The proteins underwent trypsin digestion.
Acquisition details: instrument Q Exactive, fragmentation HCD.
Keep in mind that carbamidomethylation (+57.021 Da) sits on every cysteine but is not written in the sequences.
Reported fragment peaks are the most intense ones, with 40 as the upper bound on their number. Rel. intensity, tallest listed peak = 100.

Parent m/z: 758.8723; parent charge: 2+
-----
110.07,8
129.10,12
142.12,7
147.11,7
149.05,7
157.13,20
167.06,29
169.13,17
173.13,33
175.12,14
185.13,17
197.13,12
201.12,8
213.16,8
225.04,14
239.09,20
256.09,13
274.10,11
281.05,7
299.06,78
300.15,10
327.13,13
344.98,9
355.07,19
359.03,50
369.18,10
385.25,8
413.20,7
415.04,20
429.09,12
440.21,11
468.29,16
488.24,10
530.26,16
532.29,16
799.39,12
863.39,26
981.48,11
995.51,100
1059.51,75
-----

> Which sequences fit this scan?
1. LADGTPVTDDM(ox)PIR (prob. 0.85)
2. LADGTPISDDM(ox)PIR (prob. 0.15)

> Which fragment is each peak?
157.13 [a2]; 175.12 [y1]; 185.13 [b2]; 256.09 [internal DGT-H2O]; 274.10 [internal DGT]; 300.15 [b3]; 385.25 [y3]; 413.20 [internal PVTD]; 440.21 [b5-H2O]; 468.29 [y4-CH4SO]; 530.26 [y9++]; 532.29 [y4]; 799.39 [y7-CH4SO]; 863.39 [y7]; 995.51 [y9-CH4SO]; 1059.51 [y9]

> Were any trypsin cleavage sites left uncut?
None present.

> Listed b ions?
b2 and b3.

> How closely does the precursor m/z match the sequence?
From the calculated m/z, 758.8692, an error of +4.0 ppm follows.